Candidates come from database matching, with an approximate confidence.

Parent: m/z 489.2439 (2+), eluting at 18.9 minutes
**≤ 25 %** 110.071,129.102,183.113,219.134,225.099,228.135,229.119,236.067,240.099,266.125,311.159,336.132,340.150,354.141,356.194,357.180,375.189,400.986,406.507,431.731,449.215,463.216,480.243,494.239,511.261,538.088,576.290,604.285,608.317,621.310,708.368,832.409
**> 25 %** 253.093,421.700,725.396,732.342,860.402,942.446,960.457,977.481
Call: DHTIHQQV
Confidence: 99%
Other candidates: none in contention
Chemical formula: C41H64N14O14
Monoisotopic mass: 976.4726 Da
Mass error: +0.6 ppm
Explained intensity: 73%
Protein match: Ras association domain-containing protein 9 (RASSF9, O75901)
Species: Homo sapiens
Measured neutral mass: 976.473 Da
Order not shown by the fragments: none
Fragment ions:
* 110.071 = Imm-H
* 225.099 = a2
* 228.135 = y2-H2O
* 229.119 = y2-NH3
* 253.093 = b2
* 266.125 = int(HQ)
* 336.132 = b3-H2O
* 354.141 = b3
* 356.194 = y3-H2O
* 357.180 = y3-NH3
* 421.700 = b7-H2O(2+)
* 431.731 = y7(2+)
* 449.215 = b4-H2O
* 480.243 = precursor-H2O(2+)
* 494.239 = y4-NH3
* 511.261 = y4
* 576.290 = a5
* 604.285 = b5
* 708.368 = y6-NH3
* 725.396 = y6
* 732.342 = b6
* 832.409 = a7
* 860.402 = b7
* 977.481 = precursor

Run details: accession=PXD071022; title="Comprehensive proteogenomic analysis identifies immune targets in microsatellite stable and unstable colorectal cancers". The specimen is from Homo sapiens. Recorded for this sample: material: primary tumor tissue (colon); clinical group: colorectal adenocarcinoma; extract: HLA class I peptides (W6/32 immunoprecipitation). Keep in mind that nobody digested this sample with a protease before measuring it. For these measurements the instrument was Orbitrap Ascend.